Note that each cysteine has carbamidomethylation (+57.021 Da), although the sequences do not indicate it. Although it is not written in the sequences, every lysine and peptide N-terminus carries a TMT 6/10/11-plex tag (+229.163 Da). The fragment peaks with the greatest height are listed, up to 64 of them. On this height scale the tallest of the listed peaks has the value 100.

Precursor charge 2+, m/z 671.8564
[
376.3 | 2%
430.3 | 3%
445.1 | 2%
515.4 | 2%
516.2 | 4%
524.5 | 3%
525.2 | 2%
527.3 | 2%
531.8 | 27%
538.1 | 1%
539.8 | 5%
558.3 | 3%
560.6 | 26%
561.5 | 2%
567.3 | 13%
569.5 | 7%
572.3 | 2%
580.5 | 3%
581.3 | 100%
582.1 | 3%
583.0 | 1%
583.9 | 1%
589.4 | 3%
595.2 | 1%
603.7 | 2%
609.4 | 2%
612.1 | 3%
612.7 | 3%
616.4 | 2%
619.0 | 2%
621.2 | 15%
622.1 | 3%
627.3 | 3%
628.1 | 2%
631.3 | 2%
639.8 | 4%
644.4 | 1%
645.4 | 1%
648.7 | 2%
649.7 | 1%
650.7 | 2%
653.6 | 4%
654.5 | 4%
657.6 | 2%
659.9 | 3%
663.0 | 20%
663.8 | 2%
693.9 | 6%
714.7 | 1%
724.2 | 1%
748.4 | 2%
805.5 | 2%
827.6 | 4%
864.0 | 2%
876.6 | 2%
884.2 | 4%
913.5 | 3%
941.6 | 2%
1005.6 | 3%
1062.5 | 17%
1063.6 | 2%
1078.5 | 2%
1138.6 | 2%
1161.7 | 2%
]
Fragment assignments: b5 (876.6), b6 (1005.6), b7 (1062.5), b8 (1161.7), precursor-H2O 2+ (663.0), b7 13C (1063.6)
Top candidate: IIYEQEGVY
Confidence: 0.85
Mods: only the fixed ones
Molecular formula: C60[13C]4H96N11[15N]O19
Matched intensity: 13%
Bonds covered: 4 of 8
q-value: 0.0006
From protein: TBC1 domain family, member 15 (Tbc1d15, F7EZ89)
Protein positions: 11-19
Species: Rattus norvegicus
Stretches of unproven order: I1-Q5

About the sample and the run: organism=Rattus norvegicus. The proteins had been digested by trypsin. Instrument: Orbitrap Fusion Lumos; fragmentation: CID. Fragment masses are of low resolution, good to about 0.5 m/z.